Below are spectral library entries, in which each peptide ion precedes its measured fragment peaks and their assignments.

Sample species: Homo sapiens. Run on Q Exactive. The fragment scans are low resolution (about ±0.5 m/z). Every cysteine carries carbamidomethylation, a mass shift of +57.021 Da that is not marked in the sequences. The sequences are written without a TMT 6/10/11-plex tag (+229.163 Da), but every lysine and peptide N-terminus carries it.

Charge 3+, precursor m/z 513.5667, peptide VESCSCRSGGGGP
110.07   30, 136.08   49, 156.12   29, 159.13   25, 165.10   33, 173.15   106 y2, 175.12   44, 175.16   38, 176.16   80, 186.15   42
188.16   67, 195.11   26, 229.17   39, 230.17   1000 y3, 231.17   96, 247.20   72, 248.18   49, 259.20   45, 261.21   41, 287.19   78 y4
294.22   43 y7 2+, 303.22   34, 307.18   43, 313.24   41, 315.26   45, 316.22   33, 331.22   56, 344.21   94 y5, 356.21   37, 376.28   387
377.28   58, 386.26   49, 401.23   45, 405.14   28, 415.80   73, 416.30   50, 418.20   46, 418.25   34, 427.20   44, 432.31   28
435.55   37, 450.13   27, 455.28   27, 470.26   128, 471.26   33, 473.33   193, 474.33   30, 482.26   35, 483.81   28, 487.31   67
500.27   28, 505.32   30, 544.29   79, 545.30   28, 570.31   45, 587.43   49 y7, 588.32   120, 589.32   43, 602.37   84, 609.36   143
610.36   38, 694.80   31, 699.43   31, 852.52   42
Reliability: 90%